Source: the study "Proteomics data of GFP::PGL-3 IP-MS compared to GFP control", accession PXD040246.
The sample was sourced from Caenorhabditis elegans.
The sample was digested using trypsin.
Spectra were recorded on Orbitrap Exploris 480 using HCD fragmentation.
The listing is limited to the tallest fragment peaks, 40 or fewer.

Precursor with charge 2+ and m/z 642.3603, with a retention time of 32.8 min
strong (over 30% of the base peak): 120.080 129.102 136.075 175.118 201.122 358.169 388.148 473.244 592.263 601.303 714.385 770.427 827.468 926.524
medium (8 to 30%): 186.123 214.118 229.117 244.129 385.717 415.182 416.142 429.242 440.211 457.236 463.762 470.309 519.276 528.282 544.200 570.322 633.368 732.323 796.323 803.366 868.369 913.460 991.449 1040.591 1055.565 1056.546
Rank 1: SGVNVLIQPSNR, fairly high, 90%
Chemical formula: C54H94N18O18
Precursor error: +5.2 ppm
Matched intensity: 50%
Cleavages seen: 7 of 11
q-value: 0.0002
Source protein: Saccharopine dehydrogenase (aass-1, U4PFH6)
Residues: 59-70
Species: Caenorhabditis elegans
Observed mass: 1282.706 Da
Stretches of unproven order: S1-V3, P9-N11
Peak annotations: y(7) 827.468, y(6) 714.385, y(4) 473.244, y(5) 601.303, y(8) 926.524, b(4) 358.169, y(1) 175.118, internal VN 214.118, b(5) 457.236, y(9) 1040.591, b(5)-NH3 440.211, b(3) 244.129, internal VN-CO 186.123, b(6) 570.322, a(5) 429.242